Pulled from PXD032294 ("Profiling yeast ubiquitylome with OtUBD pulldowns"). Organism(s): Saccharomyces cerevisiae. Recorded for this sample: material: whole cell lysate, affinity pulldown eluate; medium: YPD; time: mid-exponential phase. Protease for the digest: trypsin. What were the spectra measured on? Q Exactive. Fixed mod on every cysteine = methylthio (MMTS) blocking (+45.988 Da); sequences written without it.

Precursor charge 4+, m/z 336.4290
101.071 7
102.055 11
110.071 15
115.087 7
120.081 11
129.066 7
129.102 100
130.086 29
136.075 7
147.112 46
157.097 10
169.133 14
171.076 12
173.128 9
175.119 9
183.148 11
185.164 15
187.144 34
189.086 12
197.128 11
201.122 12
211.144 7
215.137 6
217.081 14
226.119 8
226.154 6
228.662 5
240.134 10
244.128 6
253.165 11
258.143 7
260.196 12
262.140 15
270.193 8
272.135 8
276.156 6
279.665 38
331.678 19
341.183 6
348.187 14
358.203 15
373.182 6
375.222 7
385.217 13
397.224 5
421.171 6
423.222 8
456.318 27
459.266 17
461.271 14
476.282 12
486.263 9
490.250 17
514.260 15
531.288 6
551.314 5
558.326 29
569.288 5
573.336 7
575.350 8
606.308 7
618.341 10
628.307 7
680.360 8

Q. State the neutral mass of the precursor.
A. The m/z less the proton mass (1.00728), all multiplied by 4, is 1341.687 Da.

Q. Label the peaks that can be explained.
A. 147.112 -> y1 +K; 262.140 -> y2 +D; 375.222 -> y3 +L; 490.250 -> y4 +D; 618.341 -> y5 +K; 358.203 -> y6 2+ +P; 270.193 -> b2 +LR; 385.217 -> b3 +D; 514.260 -> b4 +E; 628.307 -> b5 +N; 129.102 -> y1-H2O; 130.086 -> y1-NH3; 244.128 -> y2-H2O; 606.308 -> y10-H2O 2+; 253.165 -> b2-NH3; 486.263 -> a4; 341.183 -> int. PKD; 569.288 -> int. PKDLD; 102.055 -> imm. E

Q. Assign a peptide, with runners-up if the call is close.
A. LRDENPKDLDK
How sure: almost certain, 99%
Alternative assignments: none in contention

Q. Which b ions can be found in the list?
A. b2, b3, b4 and b5.

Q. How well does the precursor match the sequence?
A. Theoretical m/z 336.4295; mass error -1.4 ppm.

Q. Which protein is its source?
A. Acetyl-CoA carboxylase (ACC1, Q00955), residues 954 to 964.